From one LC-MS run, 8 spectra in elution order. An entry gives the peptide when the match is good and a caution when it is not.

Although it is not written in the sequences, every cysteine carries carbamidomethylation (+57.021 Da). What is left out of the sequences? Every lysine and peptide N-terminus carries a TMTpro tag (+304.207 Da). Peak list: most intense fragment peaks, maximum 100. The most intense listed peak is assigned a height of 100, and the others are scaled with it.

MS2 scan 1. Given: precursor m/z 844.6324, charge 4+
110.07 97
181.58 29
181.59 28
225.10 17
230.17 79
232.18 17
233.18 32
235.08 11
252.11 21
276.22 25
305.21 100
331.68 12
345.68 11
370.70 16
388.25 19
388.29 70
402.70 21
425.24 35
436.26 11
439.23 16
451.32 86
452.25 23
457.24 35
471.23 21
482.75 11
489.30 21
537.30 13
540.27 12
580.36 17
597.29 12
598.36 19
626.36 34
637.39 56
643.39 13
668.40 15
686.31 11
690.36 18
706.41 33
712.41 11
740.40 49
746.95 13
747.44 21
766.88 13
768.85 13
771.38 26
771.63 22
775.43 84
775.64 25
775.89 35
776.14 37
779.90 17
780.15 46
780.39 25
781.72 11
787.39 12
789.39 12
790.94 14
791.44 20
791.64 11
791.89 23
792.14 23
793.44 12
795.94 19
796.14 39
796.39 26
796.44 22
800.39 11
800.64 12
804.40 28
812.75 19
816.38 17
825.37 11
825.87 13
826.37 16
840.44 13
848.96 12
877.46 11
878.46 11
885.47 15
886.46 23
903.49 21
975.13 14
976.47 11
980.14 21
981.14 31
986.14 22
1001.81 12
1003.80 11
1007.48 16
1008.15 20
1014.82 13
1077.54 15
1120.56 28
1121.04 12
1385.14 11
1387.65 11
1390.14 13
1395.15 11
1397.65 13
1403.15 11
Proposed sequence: M[+15.9949]THNHS[+79.9663]NNNNDNMKQSS[+79.9663]GEK - 70%; M[+15.9949]THNHSNNNNDNMKQS[+79.9663]S[+79.9663]GEK - 10%; M[+15.9949]THNHS[+79.9663]NNNNDNMKQS[+79.9663]SGEK - 10%
Ions assigned, assuming the first: 451.32 -> y1, 580.36 -> y2, 637.39 -> y3, 452.25 -> b1, 690.36 -> b3, 345.68 -> b3(2+), 804.40 -> b4, 402.70 -> b4(2+), 471.23 -> b5(2+), 706.41 -> y4-H3PO4, 793.44 -> y5-H3PO4, 489.30 -> b2-CH4SO, 626.36 -> b3-CH4SO, 740.40 -> b4-CH4SO, 877.46 -> b5-CH4SO, 110.07 -> imm(H), 305.21 -> cleaved tag, 878.46 -> b5-CH4SO M+1

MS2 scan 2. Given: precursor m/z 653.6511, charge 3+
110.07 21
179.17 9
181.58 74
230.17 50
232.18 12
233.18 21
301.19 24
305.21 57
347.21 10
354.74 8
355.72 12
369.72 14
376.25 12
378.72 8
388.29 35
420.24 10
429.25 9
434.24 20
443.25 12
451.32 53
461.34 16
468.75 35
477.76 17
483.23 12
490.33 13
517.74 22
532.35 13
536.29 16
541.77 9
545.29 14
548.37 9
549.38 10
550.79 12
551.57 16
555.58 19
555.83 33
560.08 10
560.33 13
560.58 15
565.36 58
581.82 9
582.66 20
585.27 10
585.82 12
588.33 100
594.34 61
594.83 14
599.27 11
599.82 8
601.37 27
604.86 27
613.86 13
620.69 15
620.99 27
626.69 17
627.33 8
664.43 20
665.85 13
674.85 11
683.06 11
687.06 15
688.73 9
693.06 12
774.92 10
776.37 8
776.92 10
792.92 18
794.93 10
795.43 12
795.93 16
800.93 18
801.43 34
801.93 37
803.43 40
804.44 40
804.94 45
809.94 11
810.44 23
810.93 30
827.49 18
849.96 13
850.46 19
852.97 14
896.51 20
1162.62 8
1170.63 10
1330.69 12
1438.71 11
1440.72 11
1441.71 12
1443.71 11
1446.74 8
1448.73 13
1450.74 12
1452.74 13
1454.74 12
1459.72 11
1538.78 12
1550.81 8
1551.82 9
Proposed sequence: ARS[+79.9663]HES[+79.9663]YVNK - 99%
Stretches of unproven order: S3-E5
Ions assigned: 451.32 -> y1, 565.36 -> y2, 664.43 -> y3, 827.49 -> y4, 376.25 -> b1, 532.35 -> b2, 483.23 -> b5(2+), 896.51 -> y5-H3PO4, 1162.62 -> y7-H3PO4, 581.82 -> y7-H3PO4(2+), 601.37 -> b3-H3PO4, 301.19 -> b3-H3PO4(2+), 369.72 -> b4-H3PO4(2+), 434.24 -> b5-H3PO4(2+), 517.74 -> b6-H3PO4(2+), 599.27 -> b7-H3PO4(2+), 620.99 -> precursor-H3PO4(3+), 110.07 -> imm(H), 305.21 -> cleaved tag

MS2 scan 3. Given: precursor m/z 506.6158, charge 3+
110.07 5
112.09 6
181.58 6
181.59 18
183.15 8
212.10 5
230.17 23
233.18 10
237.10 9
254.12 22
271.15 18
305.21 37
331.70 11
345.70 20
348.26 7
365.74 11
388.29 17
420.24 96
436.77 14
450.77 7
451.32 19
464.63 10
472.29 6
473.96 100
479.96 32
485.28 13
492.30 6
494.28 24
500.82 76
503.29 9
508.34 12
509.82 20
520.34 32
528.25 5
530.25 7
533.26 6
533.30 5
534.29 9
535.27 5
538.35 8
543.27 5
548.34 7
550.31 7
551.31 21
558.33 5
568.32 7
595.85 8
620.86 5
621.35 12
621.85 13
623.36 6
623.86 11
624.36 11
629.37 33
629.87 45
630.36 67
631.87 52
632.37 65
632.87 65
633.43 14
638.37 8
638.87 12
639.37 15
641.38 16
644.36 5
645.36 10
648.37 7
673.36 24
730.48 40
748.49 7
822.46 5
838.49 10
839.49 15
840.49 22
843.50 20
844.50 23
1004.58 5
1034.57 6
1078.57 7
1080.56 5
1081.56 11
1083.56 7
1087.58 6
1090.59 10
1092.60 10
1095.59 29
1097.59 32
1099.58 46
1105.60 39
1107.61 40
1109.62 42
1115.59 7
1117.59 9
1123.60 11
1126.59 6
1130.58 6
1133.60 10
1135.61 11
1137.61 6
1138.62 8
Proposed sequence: DNRPLS[+79.9663]K - 99%
Stretches of unproven order: P4-L5
Ions assigned: 451.32 -> y1, 420.24 -> b1, 534.29 -> b2, 345.70 -> b3(2+), 450.77 -> b5(2+), 520.34 -> y2-H3PO4, 633.43 -> y3-H3PO4, 730.48 -> y4-H3PO4, 365.74 -> y4-H3PO4(2+), 500.82 -> y6-H3PO4(2+), 673.36 -> b3-NH3, 485.28 -> b6-H3PO4(2+), 473.96 -> precursor-H3PO4(3+), 112.09 -> imm(R-NH3), 305.21 -> cleaved tag

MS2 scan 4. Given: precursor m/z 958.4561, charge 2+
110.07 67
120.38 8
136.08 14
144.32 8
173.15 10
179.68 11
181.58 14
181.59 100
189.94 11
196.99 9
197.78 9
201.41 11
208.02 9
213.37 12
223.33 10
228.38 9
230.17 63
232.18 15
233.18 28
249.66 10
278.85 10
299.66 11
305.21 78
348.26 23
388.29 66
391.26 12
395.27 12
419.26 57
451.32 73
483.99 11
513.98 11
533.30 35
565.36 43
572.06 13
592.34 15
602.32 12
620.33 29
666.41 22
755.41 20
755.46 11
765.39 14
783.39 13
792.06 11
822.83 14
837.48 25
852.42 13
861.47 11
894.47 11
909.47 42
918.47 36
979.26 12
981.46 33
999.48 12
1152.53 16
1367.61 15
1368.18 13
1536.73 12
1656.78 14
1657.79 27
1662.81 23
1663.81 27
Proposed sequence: NNSYS[+79.9663]EGNTNK - 99%
Stretches of unproven order: S5-E6, G7-N8
Ions assigned: 451.32 -> y1, 565.36 -> y2, 666.41 -> y3, 837.48 -> y5, 419.26 -> b1, 533.30 -> b2, 620.33 -> b3, 783.39 -> b4, 602.32 -> b3-H2O, 765.39 -> b4-H2O, 852.42 -> b5-H3PO4, 981.46 -> b6-H3PO4, 1152.53 -> b8-H3PO4, 1367.61 -> b10-H3PO4, 391.26 -> a1, 592.34 -> a3, 755.41 -> a4, 909.47 -> precursor-H3PO4(2+), 136.08 -> imm(Y), 305.21 -> cleaved tag

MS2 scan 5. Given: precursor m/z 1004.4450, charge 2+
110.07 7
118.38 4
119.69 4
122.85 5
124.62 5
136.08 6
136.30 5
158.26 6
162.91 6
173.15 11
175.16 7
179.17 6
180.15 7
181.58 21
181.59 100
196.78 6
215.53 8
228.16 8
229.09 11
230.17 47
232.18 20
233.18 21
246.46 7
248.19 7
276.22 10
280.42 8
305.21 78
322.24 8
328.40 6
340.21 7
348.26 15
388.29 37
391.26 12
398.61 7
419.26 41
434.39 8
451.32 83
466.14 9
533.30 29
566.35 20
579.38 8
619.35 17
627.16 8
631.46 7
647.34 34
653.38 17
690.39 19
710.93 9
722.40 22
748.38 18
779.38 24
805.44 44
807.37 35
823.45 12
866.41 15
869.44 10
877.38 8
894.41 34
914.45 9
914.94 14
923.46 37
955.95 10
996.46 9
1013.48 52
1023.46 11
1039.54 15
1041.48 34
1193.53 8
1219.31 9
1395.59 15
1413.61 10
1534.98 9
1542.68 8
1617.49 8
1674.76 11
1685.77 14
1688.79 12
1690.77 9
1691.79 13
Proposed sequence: NNNCSFM[+15.9949]S[+79.9663]SDK - 98%
Stretches of unproven order: M7-S8
Ions assigned: 451.32 -> y1, 566.35 -> y2, 653.38 -> y3, 419.26 -> b1, 533.30 -> b2, 647.34 -> b3, 807.37 -> b4, 894.41 -> b5, 1041.48 -> b6, 722.40 -> y4-H3PO4, 869.44 -> y5-H3PO4, 877.38 -> b5-NH3, 1023.46 -> b6-H2O, 391.26 -> a1, 619.35 -> a3, 779.38 -> a4, 866.41 -> a5, 1013.48 -> a6, 305.21 -> cleaved tag

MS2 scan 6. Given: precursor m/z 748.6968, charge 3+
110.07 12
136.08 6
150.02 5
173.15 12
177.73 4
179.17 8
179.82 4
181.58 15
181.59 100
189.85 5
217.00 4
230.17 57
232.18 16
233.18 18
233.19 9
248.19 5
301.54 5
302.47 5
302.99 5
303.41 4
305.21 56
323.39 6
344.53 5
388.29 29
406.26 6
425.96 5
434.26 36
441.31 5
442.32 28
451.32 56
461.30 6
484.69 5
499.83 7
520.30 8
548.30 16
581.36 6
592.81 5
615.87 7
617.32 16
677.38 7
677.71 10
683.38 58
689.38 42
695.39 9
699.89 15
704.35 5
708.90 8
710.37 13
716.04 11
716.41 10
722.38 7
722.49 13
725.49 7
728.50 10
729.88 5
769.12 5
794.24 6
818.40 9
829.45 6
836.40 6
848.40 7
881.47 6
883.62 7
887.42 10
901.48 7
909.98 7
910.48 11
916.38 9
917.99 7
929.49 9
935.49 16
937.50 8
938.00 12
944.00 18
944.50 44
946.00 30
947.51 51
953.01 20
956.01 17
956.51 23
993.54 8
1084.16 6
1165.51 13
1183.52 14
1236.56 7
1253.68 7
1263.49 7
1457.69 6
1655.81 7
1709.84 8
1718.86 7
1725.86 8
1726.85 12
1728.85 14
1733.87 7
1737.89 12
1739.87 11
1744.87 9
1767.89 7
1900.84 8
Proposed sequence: ENS[+79.9663]SNS[+79.9663]YDKK - 95%; ENSS[+79.9663]NS[+79.9663]YDKK - 5%
Stretches of unproven order: S3-N5
Ions assigned, assuming the first: 451.32 -> y1, 883.62 -> y2, 442.32 -> y2(2+), 499.83 -> y3(2+), 581.36 -> y4(2+), 434.26 -> b1, 548.30 -> b2, 916.38 -> b5, 615.87 -> y5-H3PO4(2+), 716.41 -> y7-H3PO4(2+), 617.32 -> b3-H3PO4, 704.35 -> b4-H3PO4, 818.40 -> b5-H3PO4, 1263.49 -> b8-H3PO4, 848.40 -> b9-H3PO4(2+), 406.26 -> a1, 520.30 -> a2, 716.04 -> precursor-H3PO4(3+), 136.08 -> imm(Y), 305.21 -> cleaved tag

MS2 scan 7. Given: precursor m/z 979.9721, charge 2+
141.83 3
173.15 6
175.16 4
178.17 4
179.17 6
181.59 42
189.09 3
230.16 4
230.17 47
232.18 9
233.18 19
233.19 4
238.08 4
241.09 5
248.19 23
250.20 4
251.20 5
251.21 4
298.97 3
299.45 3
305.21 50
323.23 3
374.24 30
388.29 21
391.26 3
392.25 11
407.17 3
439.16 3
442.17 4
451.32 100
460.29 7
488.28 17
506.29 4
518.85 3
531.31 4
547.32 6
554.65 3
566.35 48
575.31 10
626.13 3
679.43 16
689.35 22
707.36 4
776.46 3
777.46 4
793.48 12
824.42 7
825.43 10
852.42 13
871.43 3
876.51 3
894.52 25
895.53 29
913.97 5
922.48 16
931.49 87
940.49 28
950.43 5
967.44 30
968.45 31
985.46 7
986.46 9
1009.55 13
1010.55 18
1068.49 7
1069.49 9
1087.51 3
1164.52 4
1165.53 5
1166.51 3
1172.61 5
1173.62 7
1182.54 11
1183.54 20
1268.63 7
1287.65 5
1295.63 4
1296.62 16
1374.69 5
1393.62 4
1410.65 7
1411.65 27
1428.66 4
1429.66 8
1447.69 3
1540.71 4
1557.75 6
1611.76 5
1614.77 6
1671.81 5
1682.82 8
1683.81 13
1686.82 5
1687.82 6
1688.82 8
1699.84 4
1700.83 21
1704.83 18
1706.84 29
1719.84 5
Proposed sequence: SNS[+79.9663]NYDTNIDK - 98%
Stretches of unproven order: S3-N4
Ions assigned: 451.32 -> y1, 566.35 -> y2, 679.43 -> y3, 793.48 -> y4, 894.52 -> y5, 1009.55 -> y6, 1172.61 -> y7, 392.25 -> b1, 506.29 -> b2, 776.46 -> y4-NH3, 876.51 -> y5-H2O, 488.28 -> b2-H2O, 575.31 -> b3-H3PO4, 689.35 -> b4-H3PO4, 852.42 -> b5-H3PO4, 967.44 -> b6-H3PO4, 1068.49 -> b7-H3PO4, 1182.54 -> b8-H3PO4, 1295.63 -> b9-H3PO4, 1410.65 -> b10-H3PO4, 305.21 -> cleaved tag, 968.45 -> b6-H3PO4 M+1, 1069.49 -> b7-H3PO4 M+1

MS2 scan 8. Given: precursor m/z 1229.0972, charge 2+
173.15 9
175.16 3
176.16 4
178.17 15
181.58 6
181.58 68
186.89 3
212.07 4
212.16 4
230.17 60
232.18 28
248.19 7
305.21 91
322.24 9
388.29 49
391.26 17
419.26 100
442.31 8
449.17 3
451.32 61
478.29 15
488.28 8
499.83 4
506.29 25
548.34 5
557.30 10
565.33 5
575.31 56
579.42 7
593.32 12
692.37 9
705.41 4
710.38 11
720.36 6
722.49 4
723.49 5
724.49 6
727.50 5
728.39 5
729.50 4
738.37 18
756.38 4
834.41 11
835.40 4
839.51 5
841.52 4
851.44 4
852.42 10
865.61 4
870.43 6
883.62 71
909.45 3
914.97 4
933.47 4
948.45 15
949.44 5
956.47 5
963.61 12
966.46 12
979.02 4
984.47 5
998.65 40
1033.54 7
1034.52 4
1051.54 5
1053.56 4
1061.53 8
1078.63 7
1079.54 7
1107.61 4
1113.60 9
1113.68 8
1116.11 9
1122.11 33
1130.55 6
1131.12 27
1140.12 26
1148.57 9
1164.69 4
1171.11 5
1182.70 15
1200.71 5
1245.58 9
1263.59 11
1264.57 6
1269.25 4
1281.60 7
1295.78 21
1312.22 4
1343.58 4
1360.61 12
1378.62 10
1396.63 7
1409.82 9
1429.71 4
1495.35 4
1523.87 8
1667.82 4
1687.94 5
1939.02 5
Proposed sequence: NSS[+79.9663]YNNLS[+79.9663]DDKK - 98%
Stretches of unproven order: S3-S8
Ions assigned: 451.32 -> y1, 883.62 -> y2, 998.65 -> y3, 1113.68 -> y4, 419.26 -> b1, 506.29 -> b2, 865.61 -> y2-H2O, 1182.70 -> y5-H3PO4, 1295.78 -> y6-H3PO4, 1409.82 -> y7-H3PO4, 705.41 -> y7-H3PO4(2+), 1523.87 -> y8-H3PO4, 488.28 -> b2-H2O, 575.31 -> b3-H3PO4, 738.37 -> b4-H3PO4, 852.42 -> b5-H3PO4, 966.46 -> b6-H3PO4, 1079.54 -> b7-H3PO4, 391.26 -> a1, 478.29 -> a2, 305.21 -> cleaved tag

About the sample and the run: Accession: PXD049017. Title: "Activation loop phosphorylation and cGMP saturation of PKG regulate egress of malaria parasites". Sample species: Plasmodium falciparum 3D7. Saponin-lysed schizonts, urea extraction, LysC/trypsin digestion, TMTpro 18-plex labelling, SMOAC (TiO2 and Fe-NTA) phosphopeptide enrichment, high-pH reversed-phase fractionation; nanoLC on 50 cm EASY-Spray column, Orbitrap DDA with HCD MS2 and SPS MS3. Conditions of this sample: strain: 3D7; material: schizonts; treatment: compound 2 for 2 h then washout for 15 min; extract: phosphopeptides (SMOAC TiO2 and Fe-NTA), high pH reversed-phase fraction; tmt mix: PKG-GFP control, pkg T695A and pkg T695E lines (rapamycin treated), 3 biological x 2 technical replicates; fraction: 4. The proteins had been digested by trypsin. Which instrument and fragmentation? Orbitrap Eclipse and HCD.